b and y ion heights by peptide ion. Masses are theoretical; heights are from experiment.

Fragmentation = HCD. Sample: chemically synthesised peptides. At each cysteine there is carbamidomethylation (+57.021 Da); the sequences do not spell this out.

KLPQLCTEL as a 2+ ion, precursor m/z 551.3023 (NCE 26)
132.102  57 y1
242.186  45 b2
261.145  10 y2
290.694  4 b5^2
339.239  2 b3
362.192  15 y3
370.710  7 b6^2
421.234  9 b7^2
467.298  23 b4
485.755  15 b8^2
522.223  21 y4
580.382  32 b5
635.307  9 y5
740.412  33 b6
763.365  3 y6
841.460  45 b7
860.418  71 y7
970.503  100 b8
973.502  1 y8

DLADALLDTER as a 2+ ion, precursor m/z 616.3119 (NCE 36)
175.119  31 y1
229.118  100 b2
300.155  28 b3
304.162  6 y2
405.209  68 y3
415.182  20 b4
486.219  13 b5
520.236  42 y4
599.304  3 b6
633.320  81 y5
746.404  58 y6
817.441  73 y7
932.468  76 y8
1003.505  73 y9

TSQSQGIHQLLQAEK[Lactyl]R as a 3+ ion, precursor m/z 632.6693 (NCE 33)
175.119  18 y1
352.190  2 y5^2
375.235  33 y2
408.732  3 y6^2
465.274  2 y7^2
504.278  26 y3
575.315  67 y4
703.373  100 y5
816.457  95 y6
839.401  3 b8
929.541  31 y7
967.459  2 b9
1057.600  26 y8

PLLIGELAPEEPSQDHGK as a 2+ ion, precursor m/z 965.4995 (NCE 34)
147.113  25 y1
204.134  48 y2
211.144  100 b2
324.228  100 b3
341.193  22 y3
623.376  21 b6
768.363  57 y7
1123.501  84 y10
1194.539  31 y11
1307.623  18 y12
1474.779  19 b14
1493.687  31 y14

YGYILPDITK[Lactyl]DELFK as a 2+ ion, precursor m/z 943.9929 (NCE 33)
147.113  6 y1
221.092  14 b2
294.181  6 y2
384.155  53 b3
407.265  2 y3
497.239  15 b4
536.308  7 y4
610.324  2 b5
639.335  10 y10^2
651.335  8 y5
695.877  2 y11^2
752.419  1 y12^2
851.451  6 y6
935.487  2 b8
952.499  12 y7
1065.583  10 y8
1180.610  7 y9
1277.662  100 y10
1390.746  22 y11
1503.830  3 y12